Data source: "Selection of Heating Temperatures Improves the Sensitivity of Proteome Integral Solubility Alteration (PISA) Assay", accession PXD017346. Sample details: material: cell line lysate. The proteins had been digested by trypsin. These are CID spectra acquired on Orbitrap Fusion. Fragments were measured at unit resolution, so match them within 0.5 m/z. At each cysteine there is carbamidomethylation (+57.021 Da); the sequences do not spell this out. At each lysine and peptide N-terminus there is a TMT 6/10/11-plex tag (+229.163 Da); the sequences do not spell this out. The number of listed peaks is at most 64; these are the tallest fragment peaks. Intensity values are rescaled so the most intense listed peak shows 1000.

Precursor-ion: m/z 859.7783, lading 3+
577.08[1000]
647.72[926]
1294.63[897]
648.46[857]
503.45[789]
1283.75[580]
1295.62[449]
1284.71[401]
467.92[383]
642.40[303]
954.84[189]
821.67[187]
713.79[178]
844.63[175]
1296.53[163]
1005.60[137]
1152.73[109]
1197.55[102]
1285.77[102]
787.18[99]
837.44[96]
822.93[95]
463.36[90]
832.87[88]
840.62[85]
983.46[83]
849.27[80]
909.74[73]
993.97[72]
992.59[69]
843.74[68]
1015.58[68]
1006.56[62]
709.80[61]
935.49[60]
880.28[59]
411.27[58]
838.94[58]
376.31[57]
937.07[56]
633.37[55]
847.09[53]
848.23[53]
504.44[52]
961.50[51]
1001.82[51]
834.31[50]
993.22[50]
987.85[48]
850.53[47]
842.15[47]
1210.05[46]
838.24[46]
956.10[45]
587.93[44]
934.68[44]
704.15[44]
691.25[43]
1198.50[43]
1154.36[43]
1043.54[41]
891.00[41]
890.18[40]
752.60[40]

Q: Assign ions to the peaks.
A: y1 at 376.31, y6 at 1043.54, y8 at 1197.55, y9 at 1294.63, y9 2+ at 647.72, y10 2+ at 713.79, y11 2+ at 787.18, b6 at 934.68, b6 2+ at 467.92, b7 at 1005.60, b7 2+ at 503.45, b8 at 1152.73, b8 2+ at 577.08, b9 at 1283.75, b9 2+ at 642.40, b13 2+ at 849.27, b9-H2O 2+ at 633.37, b13-H2O 2+ at 840.62, b7 M+1 at 1006.56, y8 M+1 at 1198.50, b9 M+1 at 1284.71, y9 M+1 at 1295.62

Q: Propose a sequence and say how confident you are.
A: LFPYALAFMPPGYEEDMK [very strong]

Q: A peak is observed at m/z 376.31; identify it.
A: The annotation at m/z 376.31 is y1, which stands for the last residue (K), charge 1+.

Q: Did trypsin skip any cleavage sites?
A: No missed cleavages.

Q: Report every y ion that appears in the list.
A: y1, y6, y8, y9, y10 and y11.